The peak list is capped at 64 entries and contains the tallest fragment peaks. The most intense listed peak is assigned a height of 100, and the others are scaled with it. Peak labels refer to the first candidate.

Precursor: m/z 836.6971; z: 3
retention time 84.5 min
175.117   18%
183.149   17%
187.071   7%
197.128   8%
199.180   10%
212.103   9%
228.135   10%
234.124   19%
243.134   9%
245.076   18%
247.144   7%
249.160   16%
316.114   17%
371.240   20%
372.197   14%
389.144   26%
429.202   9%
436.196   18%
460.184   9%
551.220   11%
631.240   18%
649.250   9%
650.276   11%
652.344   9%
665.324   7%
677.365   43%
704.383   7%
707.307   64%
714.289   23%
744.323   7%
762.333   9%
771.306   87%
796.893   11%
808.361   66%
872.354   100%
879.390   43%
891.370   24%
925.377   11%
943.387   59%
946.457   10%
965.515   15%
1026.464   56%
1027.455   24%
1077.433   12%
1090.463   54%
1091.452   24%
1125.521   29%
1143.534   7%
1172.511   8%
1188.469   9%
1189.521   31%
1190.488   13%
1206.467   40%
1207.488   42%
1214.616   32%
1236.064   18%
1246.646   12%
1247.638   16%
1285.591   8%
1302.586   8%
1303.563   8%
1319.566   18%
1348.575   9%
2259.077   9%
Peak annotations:
175.117,y1 +R
436.196,y3 +NM[Oxidation]
551.220,y4 +D
714.289,y5 +Y
771.306,y6 +G
872.354,y7 +T
943.387,y8 +A
1090.463,y9 +F
1189.521,y10 +V
649.250,b6
762.333,b7 +L
891.370,b8 +E
1077.433,b10 +AD
1206.467,b11 +E
1319.566,b12 +I
372.197,y3-CH4SO
707.307,y6-CH4SO
808.361,y7-CH4SO
879.390,y8-CH4SO
925.377,y8-H2O
1026.464,y9-CH4SO
1125.521,y10-CH4SO
1172.511,y10-NH3
1285.591,y11-NH3
631.240,b6-H2O
744.323,b7-H2O
1188.469,b11-H2O
187.071,AD internal
243.134,LE internal
245.076,ED internal
247.144,VF internal
316.114,EAD internal
Best candidate: M[Oxidation]EDGTVLEADEIVFATGYDNM[Oxidation]R (confidence 0.90)
Mods: oxidation on M1 and oxidation on M21 | Molecular formula: C105H162N26O41S2 | Calculated mass: 2507.0832 Da | Mass error: -5.5 ppm | Bond coverage: 14 of 21

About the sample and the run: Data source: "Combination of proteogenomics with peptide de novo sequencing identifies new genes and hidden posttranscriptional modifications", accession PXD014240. The sample derives from Sordaria macrospora. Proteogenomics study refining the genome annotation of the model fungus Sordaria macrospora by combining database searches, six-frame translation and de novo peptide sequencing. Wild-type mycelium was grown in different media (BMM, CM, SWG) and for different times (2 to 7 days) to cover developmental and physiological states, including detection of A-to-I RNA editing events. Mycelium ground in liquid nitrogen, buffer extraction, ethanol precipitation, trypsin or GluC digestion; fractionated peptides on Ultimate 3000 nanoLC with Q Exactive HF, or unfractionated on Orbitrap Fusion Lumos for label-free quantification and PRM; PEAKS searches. Digestion: trypsin.